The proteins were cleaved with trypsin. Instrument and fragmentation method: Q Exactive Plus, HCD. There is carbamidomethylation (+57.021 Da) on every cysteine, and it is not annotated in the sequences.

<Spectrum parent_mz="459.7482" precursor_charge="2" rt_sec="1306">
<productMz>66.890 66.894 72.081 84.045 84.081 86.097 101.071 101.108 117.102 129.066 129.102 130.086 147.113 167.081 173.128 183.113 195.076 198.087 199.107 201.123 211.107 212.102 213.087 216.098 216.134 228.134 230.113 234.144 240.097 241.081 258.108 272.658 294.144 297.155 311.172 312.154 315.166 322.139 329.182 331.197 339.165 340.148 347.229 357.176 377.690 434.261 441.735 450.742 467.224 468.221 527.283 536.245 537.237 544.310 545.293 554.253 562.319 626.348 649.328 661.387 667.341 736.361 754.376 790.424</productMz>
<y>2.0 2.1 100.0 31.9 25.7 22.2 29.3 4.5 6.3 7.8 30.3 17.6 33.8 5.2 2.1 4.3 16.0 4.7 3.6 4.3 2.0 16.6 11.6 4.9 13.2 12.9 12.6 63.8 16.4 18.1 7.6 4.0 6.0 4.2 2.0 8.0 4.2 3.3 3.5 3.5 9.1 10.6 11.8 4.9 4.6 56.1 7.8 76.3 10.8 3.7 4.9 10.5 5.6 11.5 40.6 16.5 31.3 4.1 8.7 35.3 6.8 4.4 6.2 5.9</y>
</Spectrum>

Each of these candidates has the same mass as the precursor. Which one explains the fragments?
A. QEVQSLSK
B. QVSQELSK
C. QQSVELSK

Option A: QEVQSLSK. Matching the b and y ions to the spectrum gives 10 for A, 6 for B and 4 for C.

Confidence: 99%
Marked peaks: 72.081 immonium V; 84.045 immonium E-H2O; 84.081 immonium K-NH3; 86.097 immonium L/I; 101.071 a(1); 101.108 immonium K; 129.102 y(1)-H2O; 130.086 y(1)-NH3; 147.113 y(1); 173.128 SL-CO internal; 183.113 SL-H2O internal; 198.087 QS-H2O internal; 201.123 SL internal; 216.098 QS internal; 216.134 y(2)-H2O; 228.134 VQ internal; 230.113 a(2); 234.144 y(2); 240.097 b(2)-H2O; 241.081 b(2)-NH3; 258.108 b(2); 272.658 y(5)-H2O²⁺; 297.155 VQS-H2O internal; 315.166 VQS internal; 329.182 a(3); 331.197 y(6)²⁺; 339.165 b(3)-H2O; 340.148 b(3)-NH3; 347.229 y(3); 357.176 b(3); 434.261 y(4); 450.742 prec-H2O²⁺; 467.224 b(4)-H2O; 544.310 y(5)-H2O; 545.293 y(5)-NH3; 554.253 b(5)-H2O; 562.319 y(5); 661.387 y(6); 667.341 b(6)-H2O; 754.376 b(7)-H2O; 790.424 y(7)